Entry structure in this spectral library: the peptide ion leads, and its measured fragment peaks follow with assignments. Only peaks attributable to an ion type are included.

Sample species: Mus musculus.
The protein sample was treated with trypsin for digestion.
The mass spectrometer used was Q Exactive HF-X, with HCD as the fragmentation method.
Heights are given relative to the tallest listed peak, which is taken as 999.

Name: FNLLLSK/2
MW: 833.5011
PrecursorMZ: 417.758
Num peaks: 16
84.0814 91 imm(K-NH3)
86.0970 379 imm(L/I)
120.0810 999 imm(F)
129.1024 118 y1-H2O+
147.1127 102 y1+
201.1232 64 int. LS
234.1452 180 y2+
245.0924 57 b2-NH3+
262.1184 136 b2+
341.2181 48 int. NLL
347.2292 136 y3+
375.1994 22 b3+
460.3139 66 y4+
573.3982 68 y5+
670.4128 33 y6-NH3+
687.4379 50 y6+
Confidence: 99%

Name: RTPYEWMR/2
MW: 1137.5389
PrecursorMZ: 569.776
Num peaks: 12
84.0450 213 imm(E-H2O)
175.1192 999 y1+
355.2046 38 b3+
441.2019 58 y6++
492.2393 155 y3+
561.2651 482 precursor-NH3++
647.3151 220 b5+
833.3948 115 b6+
881.3956 175 y6+
936.4365 50 a7+
964.4346 92 b7+
982.4418 98 y7+
Confidence: 99%

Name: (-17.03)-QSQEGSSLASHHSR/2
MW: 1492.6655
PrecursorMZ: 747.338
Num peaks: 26
110.0713 267 imm(H)
175.1189 579 y1+
216.0980 137 int. SQ
258.1091 147 int. QE
262.1508 707 y2+
309.1184 752 b3-H2O+
315.1317 169 int. QEG
327.1304 686 b3+
399.2087 891 y3+
447.7288 109 y8++
456.1673 381 b4+
491.2451 147 y9++
513.1937 391 b5+
519.7582 366 y10++
536.2692 551 y4+
575.2720 165 y11-H2O++
582.2227 192 b6-H2O+
600.2260 241 b6+
623.3005 896 y5+
694.3400 999 y6+
738.3285 568 precursor-H2O++
807.4293 453 y7+
894.4512 446 y8+
981.4834 280 y9+
1038.5100 611 y10+
1167.5391 267 y11+
Confidence: 99%

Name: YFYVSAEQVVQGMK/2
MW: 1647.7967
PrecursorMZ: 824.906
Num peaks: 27
120.0810 290 imm(F)
129.1024 172 y1-H2O+
130.0864 77 y1-NH3+
136.0757 999 imm(Y)
147.1129 126 y1+
235.1442 227 int. YV-CO
263.1388 74 int. YV
283.1441 831 a2+
311.1388 900 b2+
335.1745 130 y3+
350.1729 37 int. YVS
357.1766 32 int. EQV
445.2240 55 y4-H2O+
446.2036 82 a3+
463.2339 176 y4+
474.2023 272 b3+
545.2757 39 y5-NH3+
562.3029 180 y5+
573.2740 25 b4+
661.3723 85 y6+
789.4325 80 y7+
918.4694 138 y8+
989.5089 172 y9+
1058.5234 32 y10-H2O+
1076.5402 522 y10+
1175.6089 180 y11+
1338.6737 140 y12+
Confidence: 99%

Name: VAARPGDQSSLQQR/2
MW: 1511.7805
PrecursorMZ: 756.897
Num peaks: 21
112.0874 75 imm(R-NH3)
158.0926 71 y1-NH3+
171.1130 136 b2+
175.1191 481 y1+
242.1500 76 b3+
286.1520 71 y2-NH3+
381.2254 91 b4-NH3+
398.2512 397 b4+
414.2084 35 y3-NH3+
558.2740 144 y10++
627.8114 44 y11-NH3++
667.3522 999 b7+
747.8890 214 precursor-H2O++
748.3863 390 precursor-NH3++
846.4406 801 y7+
969.4730 68 b10+
1054.5603 50 a11+
1082.5490 90 b11+
1115.5431 581 y10+
1210.6165 150 b12+
1338.6737 108 b13+
Confidence: 99%